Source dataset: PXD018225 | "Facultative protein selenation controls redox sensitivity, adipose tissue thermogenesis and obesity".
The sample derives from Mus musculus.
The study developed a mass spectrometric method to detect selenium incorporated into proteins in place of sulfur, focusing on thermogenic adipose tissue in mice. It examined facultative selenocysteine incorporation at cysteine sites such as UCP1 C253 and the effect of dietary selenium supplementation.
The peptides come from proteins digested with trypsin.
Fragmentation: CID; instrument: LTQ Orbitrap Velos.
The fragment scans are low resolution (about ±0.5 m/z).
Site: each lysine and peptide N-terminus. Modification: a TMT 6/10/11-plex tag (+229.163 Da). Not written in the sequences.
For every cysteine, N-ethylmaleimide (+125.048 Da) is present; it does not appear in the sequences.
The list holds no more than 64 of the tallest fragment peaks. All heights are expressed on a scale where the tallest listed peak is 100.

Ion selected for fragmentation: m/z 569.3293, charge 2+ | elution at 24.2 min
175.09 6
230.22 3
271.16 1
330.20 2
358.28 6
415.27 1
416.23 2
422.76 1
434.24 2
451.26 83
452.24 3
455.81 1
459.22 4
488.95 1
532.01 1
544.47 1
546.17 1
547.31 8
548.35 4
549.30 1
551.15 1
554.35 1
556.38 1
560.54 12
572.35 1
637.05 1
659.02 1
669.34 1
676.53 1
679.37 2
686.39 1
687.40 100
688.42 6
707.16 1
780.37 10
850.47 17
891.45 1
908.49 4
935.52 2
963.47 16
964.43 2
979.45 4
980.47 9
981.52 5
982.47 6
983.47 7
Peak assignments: y1 at 175.09, b1 at 358.28, y3 at 451.26, y3 13C at 452.24, b2 at 459.22, p-H2O(2+) at 560.54, y5 at 679.37, b4 at 687.40, b4 13C at 688.42, y6 at 780.37, b5 at 850.47, b6 at 963.47, b6 13C at 964.43
Proposed peptides:
#1 QTLDYLR (99%)
PTMs: only the fixed ones
Molecular formula: C48[13C]4H85N12[15N]O15
Calculated mass: 1136.6393 Da
Explained intensity: 77%
Bonds covered: 5 of 6
From protein: Thioredoxin-interacting protein (Txnip, Q8BG60)
Protein's organism: Mus musculus
Order not fixed by the main ion series: L3-D4